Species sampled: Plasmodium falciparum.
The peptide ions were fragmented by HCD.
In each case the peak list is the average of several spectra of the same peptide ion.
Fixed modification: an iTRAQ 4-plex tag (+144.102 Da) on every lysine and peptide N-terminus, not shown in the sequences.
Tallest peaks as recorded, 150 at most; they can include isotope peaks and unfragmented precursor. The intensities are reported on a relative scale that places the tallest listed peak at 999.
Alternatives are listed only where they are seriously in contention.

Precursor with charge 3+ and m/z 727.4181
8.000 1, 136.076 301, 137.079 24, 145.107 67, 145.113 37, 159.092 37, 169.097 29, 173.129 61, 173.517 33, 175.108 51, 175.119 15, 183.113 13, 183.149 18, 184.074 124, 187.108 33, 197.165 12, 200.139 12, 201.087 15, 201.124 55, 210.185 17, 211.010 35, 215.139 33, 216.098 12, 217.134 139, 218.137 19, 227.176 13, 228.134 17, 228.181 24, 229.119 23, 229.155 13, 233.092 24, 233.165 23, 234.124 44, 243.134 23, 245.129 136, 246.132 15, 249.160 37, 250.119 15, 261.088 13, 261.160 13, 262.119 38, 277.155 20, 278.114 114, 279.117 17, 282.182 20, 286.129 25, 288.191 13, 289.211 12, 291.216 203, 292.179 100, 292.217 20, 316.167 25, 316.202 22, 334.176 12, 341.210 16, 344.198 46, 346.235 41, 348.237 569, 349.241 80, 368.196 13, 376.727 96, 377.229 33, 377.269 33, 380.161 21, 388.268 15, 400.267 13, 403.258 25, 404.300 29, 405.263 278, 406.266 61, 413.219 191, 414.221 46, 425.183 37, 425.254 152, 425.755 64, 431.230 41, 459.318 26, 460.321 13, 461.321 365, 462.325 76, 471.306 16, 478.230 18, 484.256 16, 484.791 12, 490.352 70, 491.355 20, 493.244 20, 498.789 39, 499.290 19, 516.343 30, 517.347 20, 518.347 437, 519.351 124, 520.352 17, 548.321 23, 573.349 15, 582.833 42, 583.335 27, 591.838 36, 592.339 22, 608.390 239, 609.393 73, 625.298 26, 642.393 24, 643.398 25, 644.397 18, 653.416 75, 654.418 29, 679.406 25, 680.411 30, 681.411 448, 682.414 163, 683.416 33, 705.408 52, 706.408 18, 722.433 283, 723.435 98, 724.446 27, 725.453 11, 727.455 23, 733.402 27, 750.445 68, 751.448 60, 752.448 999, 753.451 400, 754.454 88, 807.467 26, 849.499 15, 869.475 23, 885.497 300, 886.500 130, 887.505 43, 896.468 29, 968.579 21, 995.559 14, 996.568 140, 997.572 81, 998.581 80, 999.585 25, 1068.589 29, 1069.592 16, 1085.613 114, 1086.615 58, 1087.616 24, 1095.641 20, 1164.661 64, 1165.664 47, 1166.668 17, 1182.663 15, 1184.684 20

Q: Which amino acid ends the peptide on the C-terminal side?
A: Lysine [K].

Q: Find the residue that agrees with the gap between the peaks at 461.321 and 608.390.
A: The distance between the peaks is 147.069, which fits the residue mass of phenylalanine (F), 147.068.

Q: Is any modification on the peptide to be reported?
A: No, none to report.

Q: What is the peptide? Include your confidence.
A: {"FIIYAPFVSLYNFLGK": "99%"}

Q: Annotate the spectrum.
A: [(291.216, "y1"), (348.237, "y2"), (461.321, "y3"), (608.390, "y4"), (722.433, "y5"), (885.497, "y6"), (1085.613, "y8"), (1184.684, "y9"), (292.179, "b1"), (405.263, "b2"), (518.347, "b3"), (681.411, "b4"), (752.448, "b5"), (849.499, "b6"), (996.568, "b7"), (1095.641, "b8"), (1182.663, "b9"), (705.408, "y5-NH3"), (1068.589, "y8-NH3"), (1164.661, "b9-H2O"), (377.269, "a2"), (490.352, "a3"), (653.416, "a4"), (724.446, "a5"), (968.579, "a7"), (169.097, "internal AP"), (173.129, "internal SL-CO"), (183.113, "internal SL-H2O"), (187.108, "internal VS"), (201.124, "internal SL"), (217.134, "internal PF-CO"), (227.176, "internal II"), (233.165, "internal FL-CO"), (234.124, "internal NF-CO"), (245.129, "internal PF"), (249.160, "internal IY-CO"), (250.119, "internal YN-CO"), (261.160, "internal FL"), (262.119, "internal NF"), (277.155, "internal IY"), (278.114, "internal YN"), (316.167, "internal APF"), (334.176, "internal FVS"), (344.198, "internal PFV"), (425.183, "internal YNF"), (431.230, "internal PFVS"), (478.230, "internal SLYN"), (136.076, "Y immonium"), (145.107, "intact tag"), (137.079, "Y immonium 13C"), (218.137, "internal PF-CO 13C"), (246.132, "internal PF 13C"), (279.117, "internal YN 13C"), (292.217, "y1 13C"), (349.241, "y2 13C"), (406.266, "b2 13C"), (462.325, "y3 13C"), (491.355, "a3 13C"), (519.351, "b3 13C"), (520.352, "b3 13C2"), (609.393, "y4 13C"), (654.418, "a4 13C"), (682.414, "b4 13C"), (683.416, "b4 13C2"), (706.408, "y5-NH3 13C"), (723.435, "y5 13C"), (725.453, "a5 13C"), (753.451, "b5 13C"), (754.454, "b5 13C2"), (886.500, "y6 13C"), (887.505, "y6 13C2"), (997.572, "b7 13C"), (998.581, "b7 13C2"), (999.585, "b7 13C3"), (1069.592, "y8-NH3 13C"), (1086.615, "y8 13C"), (1087.616, "y8 13C2"), (1165.664, "b9-H2O 13C"), (1166.668, "b9-H2O 13C2")]

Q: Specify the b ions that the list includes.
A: b1, b2, b3, b4, b5, b6, b7, b8 and b9.

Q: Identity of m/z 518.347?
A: m/z 518.347 is identified as b3, representing the first 3 residues (FII), charge 1+.

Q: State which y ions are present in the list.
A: y1, y2, y3, y4, y5, y6, y8 and y9.